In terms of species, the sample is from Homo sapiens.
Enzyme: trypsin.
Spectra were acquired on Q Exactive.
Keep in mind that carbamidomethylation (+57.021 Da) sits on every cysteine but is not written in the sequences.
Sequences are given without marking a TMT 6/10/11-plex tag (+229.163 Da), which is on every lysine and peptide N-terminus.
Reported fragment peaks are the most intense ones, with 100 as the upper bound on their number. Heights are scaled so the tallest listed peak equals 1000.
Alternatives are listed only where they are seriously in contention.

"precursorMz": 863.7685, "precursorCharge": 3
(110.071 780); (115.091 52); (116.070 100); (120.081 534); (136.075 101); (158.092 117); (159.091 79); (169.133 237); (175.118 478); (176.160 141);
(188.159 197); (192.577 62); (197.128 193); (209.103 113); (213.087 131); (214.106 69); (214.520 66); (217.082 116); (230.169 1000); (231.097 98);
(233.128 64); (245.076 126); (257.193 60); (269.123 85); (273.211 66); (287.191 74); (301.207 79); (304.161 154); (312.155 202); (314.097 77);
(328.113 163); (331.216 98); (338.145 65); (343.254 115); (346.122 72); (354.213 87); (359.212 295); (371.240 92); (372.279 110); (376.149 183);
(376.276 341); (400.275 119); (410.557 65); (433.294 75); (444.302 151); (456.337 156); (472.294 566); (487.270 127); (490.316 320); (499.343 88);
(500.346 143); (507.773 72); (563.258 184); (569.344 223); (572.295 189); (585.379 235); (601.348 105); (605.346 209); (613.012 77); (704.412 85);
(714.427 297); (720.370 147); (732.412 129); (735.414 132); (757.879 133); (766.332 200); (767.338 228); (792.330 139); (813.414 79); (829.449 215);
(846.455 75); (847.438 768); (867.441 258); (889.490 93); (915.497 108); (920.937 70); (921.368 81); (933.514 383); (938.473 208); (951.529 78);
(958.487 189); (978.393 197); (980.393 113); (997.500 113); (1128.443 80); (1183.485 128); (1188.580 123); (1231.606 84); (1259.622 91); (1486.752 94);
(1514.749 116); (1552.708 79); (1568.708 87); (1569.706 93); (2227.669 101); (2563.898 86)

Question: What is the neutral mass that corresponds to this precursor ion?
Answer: It is 2588.284 Da, since (m/z − 1.00728) × 3 gives that value.

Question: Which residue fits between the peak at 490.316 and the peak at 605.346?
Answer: The gap is 115.030, which matches aspartate (D), residue mass 115.027.

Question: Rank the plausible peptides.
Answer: AADRLEEEIEEHAFDDNK 99%

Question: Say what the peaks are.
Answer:
* 110.071 = imm. H
* 120.081 = imm. F
* 230.169 = tag ion
* 273.211 = a1
* 301.207 = b1
* 338.145 = int(EHA)
* 376.276 = y1
* 487.270 = b3
* 490.316 = y2
* 507.773 = b7²⁺
* 572.295 = b8²⁺
* 605.346 = y3
* 720.370 = y4
* 757.879 = b11²⁺
* 867.441 = y5
* 938.473 = y6
* 1486.752 = a11
* 1514.749 = b11

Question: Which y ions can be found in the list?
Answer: y1, y2, y3, y4, y5 and y6.